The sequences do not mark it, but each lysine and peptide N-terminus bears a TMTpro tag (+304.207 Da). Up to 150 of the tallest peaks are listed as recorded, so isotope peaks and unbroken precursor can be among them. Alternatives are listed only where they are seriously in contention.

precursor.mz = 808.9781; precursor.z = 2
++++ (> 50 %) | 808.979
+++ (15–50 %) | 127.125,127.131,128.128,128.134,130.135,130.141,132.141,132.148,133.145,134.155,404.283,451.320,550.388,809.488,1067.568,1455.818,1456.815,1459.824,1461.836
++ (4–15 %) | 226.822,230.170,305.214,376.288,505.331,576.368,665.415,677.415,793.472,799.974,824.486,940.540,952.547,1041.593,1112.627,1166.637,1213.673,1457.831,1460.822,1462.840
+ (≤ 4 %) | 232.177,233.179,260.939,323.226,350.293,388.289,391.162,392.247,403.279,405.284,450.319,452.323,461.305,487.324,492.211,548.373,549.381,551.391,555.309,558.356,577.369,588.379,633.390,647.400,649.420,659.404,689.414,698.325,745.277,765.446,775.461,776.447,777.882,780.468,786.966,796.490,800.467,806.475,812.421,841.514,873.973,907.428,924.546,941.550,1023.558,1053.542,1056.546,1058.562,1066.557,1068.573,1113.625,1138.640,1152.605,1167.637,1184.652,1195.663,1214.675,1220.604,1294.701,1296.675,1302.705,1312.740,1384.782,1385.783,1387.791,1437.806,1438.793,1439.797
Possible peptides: {"VTATFQDVK": 0.99}
Precursor error: -0.9 ppm
Share of listed intensity explained: 78%
Bonds covered: 8 of 8
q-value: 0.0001
Annotation: 808.979 = precursor 2+; 132.141 = tag reporter; 130.141 = tag reporter; 130.135 = tag reporter; 132.148 = tag reporter; 133.145 = tag reporter; 1067.568 = b7; 404.283 = b1; 451.320 = y1; 550.388 = y2; 128.128 = tag reporter; 127.131 = tag reporter; 127.125 = tag reporter; 128.134 = tag reporter; 134.155 = tag reporter; 809.488 = precursor 2+ iso1; 677.415 = b4; 1213.673 = y8; 576.368 = b3; 376.288 = a1; 1166.637 = b8; 305.214 = whole tag; 505.331 = b2; 665.415 = y3; 793.472 = y4; 940.540 = y5; 952.547 = b6; 1041.593 = y6; 824.486 = b5; 1112.627 = y7; 799.974 = precursor-H2O 2+; 806.475 = b5-H2O; 1068.573 = b7 iso1; 659.404 = b4-H2O; 776.447 = y4-NH3; 548.373 = a3; 796.490 = a5; 1214.675 = y8 iso1; 924.546 = a6; 452.323 = y1 iso1; 1167.637 = b8 iso1; 391.162 = int(FQD); 558.356 = b3-H2O; 487.324 = b2-H2O; 1138.640 = a8; 551.391 = y2 iso1; 775.461 = y4-H2O; 492.211 = int(TFQD); 647.400 = y3-H2O; 649.420 = a4; 577.369 = b3 iso1; 1195.663 = y8-H2O; 405.284 = b1 iso1; 549.381 = a3 iso1; 1113.625 = y7 iso1; 941.550 = y5 iso1

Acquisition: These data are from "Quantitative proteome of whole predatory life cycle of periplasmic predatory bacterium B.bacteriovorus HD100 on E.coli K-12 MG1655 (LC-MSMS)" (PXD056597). Sample organism: Bdellovibrio bacteriovorus HD100. Cleavage enzyme: trypsin. The mass spectrometer used for acquisition was Orbitrap Fusion Lumos.